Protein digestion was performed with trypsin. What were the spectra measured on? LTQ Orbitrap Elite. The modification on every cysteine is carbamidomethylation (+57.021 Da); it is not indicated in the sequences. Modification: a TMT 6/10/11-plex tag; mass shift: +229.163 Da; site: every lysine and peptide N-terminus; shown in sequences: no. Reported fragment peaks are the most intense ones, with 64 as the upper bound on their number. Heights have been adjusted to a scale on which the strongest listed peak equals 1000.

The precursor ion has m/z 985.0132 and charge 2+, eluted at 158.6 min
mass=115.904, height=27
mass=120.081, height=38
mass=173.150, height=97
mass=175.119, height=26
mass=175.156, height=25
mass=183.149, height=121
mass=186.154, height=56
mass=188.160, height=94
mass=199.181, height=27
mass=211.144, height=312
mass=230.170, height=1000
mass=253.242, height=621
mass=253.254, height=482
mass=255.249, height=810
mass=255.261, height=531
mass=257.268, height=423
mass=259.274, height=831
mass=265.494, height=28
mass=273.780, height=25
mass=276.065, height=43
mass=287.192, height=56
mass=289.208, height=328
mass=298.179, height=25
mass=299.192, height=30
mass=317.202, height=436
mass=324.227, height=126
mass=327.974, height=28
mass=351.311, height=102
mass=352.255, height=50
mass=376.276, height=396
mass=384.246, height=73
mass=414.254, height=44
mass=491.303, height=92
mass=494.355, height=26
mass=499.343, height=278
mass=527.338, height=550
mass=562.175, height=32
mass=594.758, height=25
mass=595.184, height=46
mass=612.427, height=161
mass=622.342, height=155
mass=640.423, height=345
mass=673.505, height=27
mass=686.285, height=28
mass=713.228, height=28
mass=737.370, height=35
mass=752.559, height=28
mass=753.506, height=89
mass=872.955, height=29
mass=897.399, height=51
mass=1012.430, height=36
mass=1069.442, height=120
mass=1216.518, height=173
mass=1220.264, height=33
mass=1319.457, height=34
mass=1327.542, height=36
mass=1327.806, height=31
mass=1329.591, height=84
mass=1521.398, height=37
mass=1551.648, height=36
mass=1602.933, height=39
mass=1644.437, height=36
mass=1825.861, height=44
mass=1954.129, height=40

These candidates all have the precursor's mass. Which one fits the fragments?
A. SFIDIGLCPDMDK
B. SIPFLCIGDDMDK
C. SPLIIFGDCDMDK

C fits best.

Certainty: 99%
Peak labels:
| m/z | ion |
|---|---|
| 376.28 | y1 +K |
| 491.30 | y2 +D |
| 622.34 | y3 +M |
| 737.37 | y4 +D |
| 897.40 | y5 +C |
| 1012.43 | y6 +D |
| 1069.44 | y7 +G |
| 1216.52 | y8 +F |
| 1329.59 | y9 +I |
| 317.20 | b1 +S |
| 414.25 | b2 +P |
| 527.34 | b3 +L |
| 640.42 | b4 +I |
| 753.51 | b5 +I |
| 289.21 | a1 |
| 499.34 | a3 |
| 612.43 | a4 |
| 324.23 | int PLI |
| 120.08 | imm(F) |
| 230.17 | cleaved tag |